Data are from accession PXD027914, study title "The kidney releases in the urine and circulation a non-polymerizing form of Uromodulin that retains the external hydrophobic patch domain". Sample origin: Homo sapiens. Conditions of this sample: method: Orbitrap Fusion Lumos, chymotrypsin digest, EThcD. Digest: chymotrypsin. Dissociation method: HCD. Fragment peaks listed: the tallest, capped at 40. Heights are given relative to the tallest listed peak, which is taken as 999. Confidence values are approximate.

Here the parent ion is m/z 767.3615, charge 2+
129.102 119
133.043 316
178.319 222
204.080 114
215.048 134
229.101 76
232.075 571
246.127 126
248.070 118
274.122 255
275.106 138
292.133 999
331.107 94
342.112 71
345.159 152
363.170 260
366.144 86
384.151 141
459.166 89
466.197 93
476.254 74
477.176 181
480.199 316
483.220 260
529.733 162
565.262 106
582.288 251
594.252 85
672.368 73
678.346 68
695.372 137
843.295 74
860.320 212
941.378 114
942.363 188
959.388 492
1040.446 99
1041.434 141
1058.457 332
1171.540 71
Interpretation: C[Carbamidomethyl]STQPDGNVVIAC[Carbamidomethyl]L, probability 90%
PTMs: carbamidomethylation on C1 and carbamidomethylation on C13
Elemental formula: C62H104N18O23S2
Calculated mass: 1532.6963 Da
Bonds covered: 7 of 13
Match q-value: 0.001
Source protein: Immunoglobulin heavy constant alpha 1 (IGHA1, P01876)
Position in protein: 14-27
Order not fixed by the main ion series: C1-S2, T3-Q4, P5-N8, C13-L14
Identified fragments:
y2: 292.133
y3: 363.170
y4: 476.254
b2: 248.070
b4: 477.176
b8: 860.320
b9: 959.388
b10: 1058.457
b11: 1171.540
y2-H2O: 274.122
y3-H2O: 345.159
b3-H2O: 331.107
b4-H2O: 459.166
b8-NH3: 843.295
b9-H2O: 941.378
b9-NH3: 942.363
b10-H2O: 1040.446
b10-NH3: 1041.434
a1: 133.043
int AC[Carbamidomethyl]-CO: 204.080
int AC[Carbamidomethyl]: 232.075
int PDGN: 384.151
int PDGNV: 483.220
int PDGNVV: 582.288